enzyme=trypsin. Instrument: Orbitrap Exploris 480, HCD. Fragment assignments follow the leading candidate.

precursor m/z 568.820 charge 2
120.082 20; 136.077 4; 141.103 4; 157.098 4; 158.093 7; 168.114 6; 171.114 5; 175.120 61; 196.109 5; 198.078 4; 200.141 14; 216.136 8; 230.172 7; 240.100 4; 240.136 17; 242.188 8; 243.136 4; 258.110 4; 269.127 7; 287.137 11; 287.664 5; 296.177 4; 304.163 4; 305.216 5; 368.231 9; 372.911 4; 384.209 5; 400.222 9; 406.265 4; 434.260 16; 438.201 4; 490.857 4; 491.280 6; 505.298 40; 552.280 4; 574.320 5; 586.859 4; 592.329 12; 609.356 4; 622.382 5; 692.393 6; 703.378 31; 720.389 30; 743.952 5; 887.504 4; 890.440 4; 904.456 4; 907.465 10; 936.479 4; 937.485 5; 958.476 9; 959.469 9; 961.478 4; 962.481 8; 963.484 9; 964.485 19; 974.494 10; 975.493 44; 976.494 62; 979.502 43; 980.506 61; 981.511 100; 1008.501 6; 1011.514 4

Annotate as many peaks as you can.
{"y1": 175.120, "y2": 304.163, "y6": 703.378, "b1": 434.260, "b2": 491.280, "b3": 592.329, "b4": 720.389, "y1-NH3": 158.093, "y2-NH3": 287.137, "y3-NH3": 400.222, "b3-H2O": 574.320, "a1": 406.265, "a4": 692.393, "intact tag": 305.216}

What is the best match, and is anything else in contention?
[+304.2071]-EGTQLER [98%]

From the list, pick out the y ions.
y1, y2 and y6.

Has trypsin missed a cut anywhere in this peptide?
No missed sites.

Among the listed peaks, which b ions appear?
b1, b2, b3 and b4.